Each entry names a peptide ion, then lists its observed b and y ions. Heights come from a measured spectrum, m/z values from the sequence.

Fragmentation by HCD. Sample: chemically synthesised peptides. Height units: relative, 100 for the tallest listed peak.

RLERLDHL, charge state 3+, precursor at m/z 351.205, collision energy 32
1) (132.102) 7 y1
2) (269.161) 2 y2
3) (270.192) 3 b2
4) (278.172) 10 b4++
5) (334.714) 3 b5++
6) (392.227) 100 b6++
7) (399.235) 5 b3
8) (460.757) 5 b7++

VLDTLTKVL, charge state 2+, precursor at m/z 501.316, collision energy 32
1) (132.102) 23 y1
2) (213.160) 74 b2
3) (231.170) 11 y2
4) (328.187) 23 b3
5) (359.265) 44 y3
6) (386.234) 4 b7++
7) (429.234) 13 b4
8) (460.313) 38 y4
9) (542.318) 11 b5
10) (573.397) 15 y5
11) (643.366) 9 b6
12) (674.445) 37 y6
13) (771.461) 52 b7
14) (789.472) 100 y7
15) (870.529) 21 b8
16) (902.556) 22 y8

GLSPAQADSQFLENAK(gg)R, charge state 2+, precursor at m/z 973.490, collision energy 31
1) (171.113) 10 b2
2) (175.119) 15 y1
3) (258.145) 8 b3
4) (355.198) 2 b4
5) (417.257) 11 y2
6) (426.235) 5 b5
7) (488.294) 10 y3
8) (554.293) 4 b6
9) (602.337) 30 y4
10) (625.330) 5 b7
11) (731.379) 36 y5
12) (740.357) 3 b8
13) (760.876) 9 y12++
14) (796.395) 5 y13++
15) (827.389) 6 b9
16) (844.464) 33 y6
17) (844.921) 100 y14++
18) (888.437) 27 y15++
19) (955.448) 3 b10
20) (991.532) 45 y7
21) (1119.591) 18 y8
22) (1206.623) 48 y9
23) (1321.650) 45 y10
24) (1392.687) 54 y11
25) (1520.745) 15 y12
26) (1591.782) 7 y13
27) (1688.835) 7 y14

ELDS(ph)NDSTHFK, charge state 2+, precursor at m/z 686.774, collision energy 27
1) (147.113) 55 y1
2) (243.134) 26 b2
3) (294.181) 100 y2
4) (358.161) 13 b3
5) (431.240) 47 y3
6) (532.288) 28 y4
7) (619.320) 72 y5
8) (622.253) 35 y10++
9) (734.347) 71 y6
10) (848.390) 33 y7
11) (1015.388) 43 y8
12) (1130.415) 31 y9

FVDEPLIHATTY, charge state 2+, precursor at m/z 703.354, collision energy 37
1) (182.081) 38 y1
2) (247.144) 100 b2
3) (283.129) 34 y2
4) (362.171) 97 b3
5) (384.177) 2 y3
6) (455.214) 61 y4
7) (458.250) 3 y8++
8) (491.214) 6 b4
9) (588.266) 2 b5
10) (592.273) 81 y5
11) (701.350) 3 b6
12) (705.357) 43 y6
13) (814.435) 2 b7
14) (818.441) 2 y7
15) (915.493) 24 y8
16) (951.493) 3 b8
17) (1022.531) 2 b9
18) (1044.536) 3 y9
19) (1123.578) 2 b10
20) (1159.563) 9 y10

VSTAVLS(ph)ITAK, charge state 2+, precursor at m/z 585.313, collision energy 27
1) (147.113) 48 y1
2) (187.108) 52 b2
3) (218.150) 22 y2
4) (288.155) 9 b3
5) (319.198) 30 y3
6) (359.193) 50 b4
7) (406.220) 14 y7++
8) (458.261) 26 b5
9) (492.262) 42 y9++
10) (599.280) 63 y5
11) (712.364) 65 y6
12) (811.432) 100 y7
13) (882.470) 87 y8
14) (983.517) 71 y9
15) (1070.549) 50 y10

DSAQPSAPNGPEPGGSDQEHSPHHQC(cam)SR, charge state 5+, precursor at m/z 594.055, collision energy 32
1) (175.119) 1 y1
2) (203.066) 10 b2
3) (274.103) 8 b3
4) (344.153) 10 y5++
5) (382.505) 2 y9+++
6) (402.162) 11 b4
7) (412.683) 5 y6++
8) (422.182) 5 y3
9) (461.209) 10 y7++
10) (468.206) 4 y11+++
11) (499.215) 2 b5
12) (504.725) 5 y8++
13) (506.548) 1 y12+++
14) (535.559) 2 y13+++
15) (550.240) 9 y4
16) (554.566) 5 y14+++
17) (573.255) 8 y9++
18) (573.573) 11 y15+++
19) (586.247) 1 b6
20) (605.924) 100 y16+++
21) (637.776) 4 y10++
22) (657.284) 7 b7
23) (681.289) 2 y18+++
24) (687.299) 9 y5
25) (700.296) 2 y19+++
26) (701.805) 6 y11++
27) (759.319) 8 y12++
28) (770.662) 2 y21+++
29) (794.341) 2 y22+++
30) (802.835) 5 y13++
31) (823.351) 1 y23+++
32) (824.358) 3 y6
33) (831.345) 10 y14++
34) (859.856) 24 y15++
35) (908.382) 46 y16++
36) (921.411) 13 y7
37) (972.904) 2 y17++
38) (1008.443) 5 y8
39) (1021.430) 1 y18++
40) (1049.941) 2 y19++
41) (1145.502) 2 y9

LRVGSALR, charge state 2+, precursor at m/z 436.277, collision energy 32
1) (175.119) 80 y1
2) (270.192) 18 b2
3) (288.203) 3 y2
4) (292.679) 3 b6++
5) (301.685) 1 y6++
6) (359.240) 4 y3
7) (369.261) 2 b3
8) (379.735) 13 y7++
9) (426.282) 2 b4
10) (446.272) 7 y4
11) (503.294) 51 y5
12) (513.314) 8 b5
13) (584.352) 71 b6
14) (602.362) 100 y6
15) (697.436) 34 b7

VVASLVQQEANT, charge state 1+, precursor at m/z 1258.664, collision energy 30
1) (199.144) 14 b2
2) (270.181) 16 b3
3) (357.213) 25 b4
4) (470.297) 100 b5
5) (562.247) 9 y5
6) (569.366) 37 b6
7) (690.305) 17 y6
8) (697.424) 19 b7

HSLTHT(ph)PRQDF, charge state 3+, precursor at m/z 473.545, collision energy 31
1) (166.086) 14 y1
2) (225.098) 21 b2
3) (281.113) 3 y2
4) (283.140) 4 y4++
5) (288.648) 29 b5++
6) (331.666) 4 y5++
7) (338.182) 8 b3
8) (379.155) 18 b6++
9) (439.230) 25 b4
10) (490.703) 4 y7++
11) (505.732) 5 b8++
12) (565.273) 6 y4
13) (576.289) 7 b5
14) (662.326) 100 y5

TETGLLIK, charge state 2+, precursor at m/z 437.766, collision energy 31
1) (147.113) 27 y1
2) (231.098) 52 b2
3) (260.197) 27 y2
4) (332.145) 2 b3
5) (373.281) 18 y3
6) (486.365) 5 y4
7) (543.386) 21 y5
8) (644.434) 100 y6
9) (728.419) 3 b7
10) (773.477) 15 y7